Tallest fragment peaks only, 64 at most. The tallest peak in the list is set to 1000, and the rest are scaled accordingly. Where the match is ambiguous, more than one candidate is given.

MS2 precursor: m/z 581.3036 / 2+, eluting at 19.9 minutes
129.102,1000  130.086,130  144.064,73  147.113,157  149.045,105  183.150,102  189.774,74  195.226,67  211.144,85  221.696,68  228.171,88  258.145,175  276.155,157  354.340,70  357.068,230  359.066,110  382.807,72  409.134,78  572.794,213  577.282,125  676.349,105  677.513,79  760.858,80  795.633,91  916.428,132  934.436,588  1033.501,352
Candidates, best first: {"KVEEVATEEK": "confident, 99%"}
Mods: none
Molecular formula: C49H84N12O20
Precursor error: +0.1 ppm
Intensity explained: 72%
Cleavages seen: 6 of 9
Protein: Alpha-NAC protein, putative (EHI_083250, C4M758)
Location: 8-17
Taxon: Entamoeba histolytica
Observed mass: 1160.593 Da
Residues whose order the peaks leave open: A6-E8
What each peak is: 147.113 = y1; 276.155 = y2; 577.282 = y5; 676.349 = y6; 934.436 = y8; 1033.501 = y9; 228.171 = b2; 129.102 = y1-H2O; 130.086 = y1-NH3; 258.145 = y2-H2O; 916.428 = y8-H2O; 211.144 = b2-NH3; 572.794 = prec-NH3²⁺

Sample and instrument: The analysed material came from Entamoeba histolytica HM-1:IMSS. Digestion protease: trypsin. The experiment used Orbitrap Fusion Lumos as its mass spectrometer.